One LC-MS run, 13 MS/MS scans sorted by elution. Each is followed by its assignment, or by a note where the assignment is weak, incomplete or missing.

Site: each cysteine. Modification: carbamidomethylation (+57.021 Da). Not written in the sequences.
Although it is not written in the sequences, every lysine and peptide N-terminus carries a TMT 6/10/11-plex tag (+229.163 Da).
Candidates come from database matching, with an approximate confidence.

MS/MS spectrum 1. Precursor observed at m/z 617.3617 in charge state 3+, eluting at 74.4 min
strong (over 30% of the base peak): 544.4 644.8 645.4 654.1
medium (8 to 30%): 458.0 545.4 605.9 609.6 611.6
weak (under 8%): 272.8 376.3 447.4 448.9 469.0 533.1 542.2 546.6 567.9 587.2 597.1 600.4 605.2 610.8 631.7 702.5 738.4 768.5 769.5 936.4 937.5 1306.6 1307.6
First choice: AEVAPAPAPTTAPAK
ID confidence: 0.90
Could also be: nothing close
Mods: only the fixed ones | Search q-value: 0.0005 | Source protein: Histone H1 (A0A671VCQ7) | Residues the ladder does not order: A1-A4, P5-A6, P7-A8, P9-A12, P13-A14
Assigned peaks:
376.3	y1
544.4	y3
272.8	y3(2+)
458.0	y7(2+)
542.2	y9(2+)
600.4	b4
768.5	b6
936.4	b8
469.0	b8(2+)
1306.6	b12
654.1	b12(2+)
448.9	y7-H2O(2+)
533.1	y9-H2O(2+)
609.6	b11-H2O(2+)
644.8	b12-H2O(2+)
611.6	prec-H2O(3+)
545.4	y3 iso1
769.5	b6 iso1
937.5	b8 iso1
1307.6	b12 iso1

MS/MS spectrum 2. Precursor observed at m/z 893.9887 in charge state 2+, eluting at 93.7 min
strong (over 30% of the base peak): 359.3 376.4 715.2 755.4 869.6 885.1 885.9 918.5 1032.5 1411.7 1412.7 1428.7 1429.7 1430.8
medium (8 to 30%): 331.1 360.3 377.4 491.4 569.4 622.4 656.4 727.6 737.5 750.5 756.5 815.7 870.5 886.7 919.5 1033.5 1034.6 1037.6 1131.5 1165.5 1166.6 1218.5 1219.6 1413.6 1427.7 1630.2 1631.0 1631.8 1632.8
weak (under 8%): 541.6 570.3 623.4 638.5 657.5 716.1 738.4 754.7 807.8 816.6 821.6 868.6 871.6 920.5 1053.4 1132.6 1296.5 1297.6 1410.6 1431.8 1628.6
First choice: EPISVNPAQMDK
ID confidence: 0.99
Could also be: nothing close
Mods: only the fixed ones | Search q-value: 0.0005 | Source protein: Carbonic anhydrase (cahz, A0A671VMP8) | Residues the ladder does not order: P2-I3
Assigned peaks:
376.4	y1
491.4	y2
622.4	y3
750.5	y4
821.6	y5
918.5	y6
1032.5	y7
1131.5	y8
1218.5	y9
1428.7	y11
715.2	y11(2+)
359.3	b1
569.4	b3
656.4	b4
755.4	b5
869.6	b6
1037.6	b8
1165.5	b9
1296.5	b10
1411.7	b11
638.5	b4-H2O
737.5	b5-H2O
331.1	a1
727.6	a5
885.1	prec-H2O(2+)
885.9	prec-NH3(2+)
360.3	b1 iso1
377.4	y1 iso1
570.3	b3 iso1
623.4	y3 iso1
657.5	b4 iso1
738.4	b5-H2O iso1
756.5	b5 iso1
870.5	b6 iso1
919.5	y6 iso1
1033.5	y7 iso1
1132.6	y8 iso1
1166.6	b9 iso1
1219.6	y9 iso1
1297.6	b10 iso1
1412.7	b11 iso1
1429.7	y11 iso1

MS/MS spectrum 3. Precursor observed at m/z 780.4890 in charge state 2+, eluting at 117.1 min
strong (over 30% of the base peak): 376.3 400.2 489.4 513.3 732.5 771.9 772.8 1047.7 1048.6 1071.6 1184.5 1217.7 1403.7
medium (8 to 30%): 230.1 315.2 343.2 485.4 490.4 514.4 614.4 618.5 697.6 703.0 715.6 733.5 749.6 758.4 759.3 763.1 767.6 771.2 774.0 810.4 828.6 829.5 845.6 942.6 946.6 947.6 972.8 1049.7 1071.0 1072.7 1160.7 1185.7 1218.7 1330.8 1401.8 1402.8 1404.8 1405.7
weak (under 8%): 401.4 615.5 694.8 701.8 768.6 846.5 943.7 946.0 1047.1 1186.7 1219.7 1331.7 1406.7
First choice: LGITTLNELK
ID confidence: 0.99
Could also be: nothing close
Mods: only the fixed ones | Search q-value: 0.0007 | Source protein: Tumor protein D52 (tpd52, A0A671U4S1) | Residues the ladder does not order: none
Assigned peaks:
376.3	y1
489.4	y2
618.5	y3
732.5	y4
845.6	y5
946.6	y6
1047.7	y7
1160.7	y8
1217.7	y9
343.2	b1
400.2	b2
513.3	b3
614.4	b4
715.6	b5
828.6	b6
942.6	b7
1071.6	b8
697.6	b5-H2O
315.2	a1
485.4	a3
771.9	prec-H2O(2+)
401.4	b2 iso1
490.4	y2 iso1
514.4	b3 iso1
615.5	b4 iso1
733.5	y4 iso1
829.5	b6 iso1
846.5	y5 iso1
943.7	b7 iso1
1048.6	y7 iso1
1072.7	b8 iso1
1218.7	y9 iso1

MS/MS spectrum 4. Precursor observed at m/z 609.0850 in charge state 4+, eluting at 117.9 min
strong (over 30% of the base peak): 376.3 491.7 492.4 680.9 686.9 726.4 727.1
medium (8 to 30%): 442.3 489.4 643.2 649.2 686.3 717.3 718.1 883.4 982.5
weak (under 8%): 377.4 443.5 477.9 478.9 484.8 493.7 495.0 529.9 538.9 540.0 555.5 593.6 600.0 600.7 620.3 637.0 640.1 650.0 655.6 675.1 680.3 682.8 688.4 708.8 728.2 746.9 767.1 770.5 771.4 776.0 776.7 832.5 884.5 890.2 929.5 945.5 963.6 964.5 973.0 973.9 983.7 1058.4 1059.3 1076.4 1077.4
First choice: QSPIDIVPNEAVYDSSLK
ID confidence: 0.90
Could also be: nothing close
Mods: only the fixed ones | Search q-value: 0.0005 | Source protein: Carbonic anhydrase (cahz, A0A671VMP8) | Residues the ladder does not order: Q1-I4, P8-S16
Assigned peaks:
376.3	y1
489.4	y2
726.4	y11(2+)
776.0	y12(2+)
890.2	y14(2+)
770.5	b5
883.4	b6
442.3	b6(2+)
982.5	b7
717.3	y11-H2O(2+)
377.4	y1 iso1
771.4	b5 iso1
884.5	b6 iso1

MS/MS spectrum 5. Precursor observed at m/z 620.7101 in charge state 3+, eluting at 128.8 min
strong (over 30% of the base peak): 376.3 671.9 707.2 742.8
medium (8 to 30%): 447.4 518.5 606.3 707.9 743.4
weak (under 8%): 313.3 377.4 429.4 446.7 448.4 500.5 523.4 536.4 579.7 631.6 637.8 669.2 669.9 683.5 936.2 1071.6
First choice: GLVAISSDVSALAAK
ID confidence: 0.90
Could also be: nothing close
Mods: only the fixed ones | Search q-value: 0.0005 | Source protein: Acetyltransferase component of pyruvate dehydrogenase complex (DLAT, A0A671VAA6) | Residues the ladder does not order: G1-I5, S6-V9, S10-A11
Assigned peaks:
376.3	y1
447.4	y2
518.5	y3
631.6	y4
683.5	b5
1071.6	b9
536.4	b9(2+)
671.9	b12(2+)
707.2	b13(2+)
742.8	b14(2+)
500.5	y3-H2O
606.3	b11-H2O(2+)
377.4	y1 iso1
448.4	y2 iso1

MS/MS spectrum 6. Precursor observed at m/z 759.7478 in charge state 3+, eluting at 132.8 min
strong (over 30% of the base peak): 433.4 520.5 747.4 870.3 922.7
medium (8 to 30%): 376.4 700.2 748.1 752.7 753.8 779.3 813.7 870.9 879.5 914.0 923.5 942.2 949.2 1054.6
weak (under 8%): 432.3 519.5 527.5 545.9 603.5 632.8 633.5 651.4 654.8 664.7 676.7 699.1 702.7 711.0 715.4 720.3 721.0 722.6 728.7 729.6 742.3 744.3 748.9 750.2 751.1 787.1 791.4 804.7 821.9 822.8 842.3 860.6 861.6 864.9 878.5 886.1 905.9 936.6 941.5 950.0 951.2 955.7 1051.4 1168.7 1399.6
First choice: LGPVDMLVNCAGTSISGK
ID confidence: 0.99
Could also be: nothing close
Mods: only the fixed ones | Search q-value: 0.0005 | Source protein: 3-dehydrosphinganine reductase (KDSR, A0A671YY09) | Residues the ladder does not order: L1-L7, C10-A11, G12-T13
Assigned peaks:
376.4	y1
433.4	y2
520.5	y3
633.5	y4
878.5	y7
955.7	b7
1054.6	b8
1168.7	b9
700.2	b11(2+)
779.3	b13(2+)
879.5	b15(2+)
922.7	b16(2+)
861.6	y7-NH3
870.3	b15-H2O(2+)
914.0	b16-H2O(2+)
753.8	prec-H2O(3+)

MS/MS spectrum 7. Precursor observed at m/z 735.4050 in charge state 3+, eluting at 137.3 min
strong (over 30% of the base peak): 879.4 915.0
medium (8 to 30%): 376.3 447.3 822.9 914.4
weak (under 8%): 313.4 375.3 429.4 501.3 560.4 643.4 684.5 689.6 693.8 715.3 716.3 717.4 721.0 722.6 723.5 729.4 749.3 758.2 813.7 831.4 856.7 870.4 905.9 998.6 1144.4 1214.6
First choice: GDVPSSLLSEATEELAK
ID confidence: 0.90
Could also be: nothing close
Mods: only the fixed ones | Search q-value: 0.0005 | Source protein: Macrophage migration inhibitory factor (MIF, A0A671UYP2) | Residues the ladder does not order: G1-V3, P4-L8, S9-A11
Assigned peaks:
376.3	y1
447.3	y2
689.6	y4
501.3	b3
998.6	b8
643.4	b11(2+)
693.8	b12(2+)
822.9	b14(2+)
879.4	b15(2+)
915.0	b16(2+)
429.4	y2-H2O
749.3	b13-H2O(2+)
729.4	prec-H2O(3+)

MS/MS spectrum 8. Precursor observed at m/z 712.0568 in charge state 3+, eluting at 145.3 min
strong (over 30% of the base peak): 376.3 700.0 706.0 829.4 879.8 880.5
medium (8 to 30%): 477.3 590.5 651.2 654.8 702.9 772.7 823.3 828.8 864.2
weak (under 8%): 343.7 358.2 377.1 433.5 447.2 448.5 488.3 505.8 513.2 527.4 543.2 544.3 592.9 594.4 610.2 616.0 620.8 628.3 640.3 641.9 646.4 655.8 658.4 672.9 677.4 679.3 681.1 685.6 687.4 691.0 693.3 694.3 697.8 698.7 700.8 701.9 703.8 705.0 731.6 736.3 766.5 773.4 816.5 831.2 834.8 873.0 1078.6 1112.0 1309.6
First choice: DWDALNENIMLLTK
ID confidence: 0.90
Could also be: nothing close
Mods: only the fixed ones | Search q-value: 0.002 | Source protein: Proteasome 26S subunit, non-ATPase 12 (PSMD12, A0A671ULZ7) | Residues the ladder does not order: D1-D3, A4-N8, M10-L11
Assigned peaks:
376.3	y1
477.3	y2
590.5	y3
646.4	b3
594.4	b8(2+)
651.2	b9(2+)
772.7	b11(2+)
829.4	b12(2+)
879.8	b13(2+)
706.0	prec-H2O(3+)

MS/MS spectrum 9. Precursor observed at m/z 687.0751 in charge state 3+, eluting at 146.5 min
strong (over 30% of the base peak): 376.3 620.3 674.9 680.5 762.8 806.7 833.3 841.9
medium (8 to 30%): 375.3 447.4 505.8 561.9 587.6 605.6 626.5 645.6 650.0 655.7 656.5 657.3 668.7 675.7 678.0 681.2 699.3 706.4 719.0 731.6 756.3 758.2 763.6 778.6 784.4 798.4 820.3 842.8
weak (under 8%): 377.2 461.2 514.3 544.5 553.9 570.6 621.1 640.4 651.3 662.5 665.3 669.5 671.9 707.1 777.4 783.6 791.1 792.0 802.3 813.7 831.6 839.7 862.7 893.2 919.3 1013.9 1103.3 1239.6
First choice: NLVDVGLSLVASGGTAK
ID confidence: 0.90
Could also be: nothing close
Mods: only the fixed ones | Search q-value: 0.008 | Source protein: Bifunctional purine biosynthesis protein ATIC (ATIC, A0A671X2J0) | Residues the ladder does not order: N1-V5, G6-S8, L9-V10
Assigned peaks:
376.3	y1
447.4	y2
605.6	y4
662.5	y5
375.3	y6(2+)
820.3	y7
645.6	y12(2+)
514.3	b8(2+)
1239.6	b10
620.3	b10(2+)
655.7	b11(2+)
699.3	b12(2+)
756.3	b14(2+)
806.7	b15(2+)
561.9	b9-H2O(2+)
719.0	b13-H2O(2+)
377.2	y1 iso1

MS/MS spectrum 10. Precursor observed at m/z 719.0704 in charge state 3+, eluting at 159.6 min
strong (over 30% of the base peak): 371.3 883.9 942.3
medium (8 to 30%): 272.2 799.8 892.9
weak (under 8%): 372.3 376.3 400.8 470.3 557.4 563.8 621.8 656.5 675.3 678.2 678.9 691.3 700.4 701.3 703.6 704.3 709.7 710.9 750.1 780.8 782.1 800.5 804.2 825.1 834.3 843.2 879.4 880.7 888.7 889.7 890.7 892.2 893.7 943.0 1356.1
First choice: LAVMIQQIDEEVSVVPR
ID confidence: 0.90
Could also be: nothing close
Mods: only the fixed ones | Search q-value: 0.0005 | Source protein: Radial spoke head protein 9 homolog (RSPH9, A0A671WX49) | Residues the ladder does not order: L1-D9, E10-V12, S13-V14, P16-R17
Assigned peaks:
272.2	y2
371.3	y3
557.4	y5
621.8	b9(2+)
799.8	b12(2+)
892.9	b14(2+)
942.3	b15(2+)
883.9	b14-H2O(2+)
372.3	y3 iso1

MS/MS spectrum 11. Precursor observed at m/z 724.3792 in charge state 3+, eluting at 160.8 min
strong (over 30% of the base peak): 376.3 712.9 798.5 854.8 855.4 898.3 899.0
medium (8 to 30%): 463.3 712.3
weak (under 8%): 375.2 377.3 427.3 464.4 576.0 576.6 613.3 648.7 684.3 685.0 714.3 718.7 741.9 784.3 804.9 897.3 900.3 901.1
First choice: SSDDMVFDVAADILSK
ID confidence: 0.90
Could also be: nothing close
Mods: only the fixed ones | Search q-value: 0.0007 | Source protein: Dynein axonemal heavy chain 7 (DNAH7, A0A671W003) | Residues the ladder does not order: S1-A10, D12-I13
Assigned peaks:
376.3	y1
463.3	y2
576.6	y3
648.7	b10(2+)
684.3	b11(2+)
798.5	b13(2+)
854.8	b14(2+)
898.3	b15(2+)
718.7	prec-H2O(3+)
377.3	y1 iso1
464.4	y2 iso1

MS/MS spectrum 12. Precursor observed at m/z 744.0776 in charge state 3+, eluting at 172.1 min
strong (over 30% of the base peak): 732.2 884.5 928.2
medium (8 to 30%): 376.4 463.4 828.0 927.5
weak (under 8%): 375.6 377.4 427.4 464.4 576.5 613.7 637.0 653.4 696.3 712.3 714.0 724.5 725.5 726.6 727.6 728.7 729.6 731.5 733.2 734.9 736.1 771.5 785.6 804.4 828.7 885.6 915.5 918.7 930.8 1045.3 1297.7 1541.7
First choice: SPQEVVDELAEDILSK
ID confidence: 0.90
Could also be: nothing close
Mods: only the fixed ones | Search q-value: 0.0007 | Source protein: Dynein axonemal heavy chain 3 (DNAH3, A0A671XYC5) | Residues the ladder does not order: S1-L9, D12-I13
Assigned peaks:
376.4	y1
463.4	y2
576.5	y3
613.7	b9(2+)
1297.7	b10
714.0	b11(2+)
828.0	b13(2+)
884.5	b14(2+)
928.2	b15(2+)
915.5	y6-H2O
377.4	y1 iso1
464.4	y2 iso1

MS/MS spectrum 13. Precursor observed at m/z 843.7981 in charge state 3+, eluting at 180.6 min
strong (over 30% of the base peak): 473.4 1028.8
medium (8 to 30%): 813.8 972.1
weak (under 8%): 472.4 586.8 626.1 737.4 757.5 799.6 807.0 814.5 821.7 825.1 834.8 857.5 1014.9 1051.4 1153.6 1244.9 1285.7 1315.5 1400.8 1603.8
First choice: GDLNPAIDFLDLLSDDIPK
ID confidence: 0.60
Could also be: nothing close
Assigned peaks:
473.4	y2
1244.9	y9
1400.8	b11
813.8	b13(2+)
857.5	b14(2+)
972.1	b16(2+)
1028.8	b17(2+)

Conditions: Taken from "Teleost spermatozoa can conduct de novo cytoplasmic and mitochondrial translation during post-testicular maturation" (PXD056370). The sample analysed here came from Sparus aurata. For digestion, trypsin was used. Frag. method: CID. Low-resolution MS/MS; allow 0.5 m/z on fragment masses.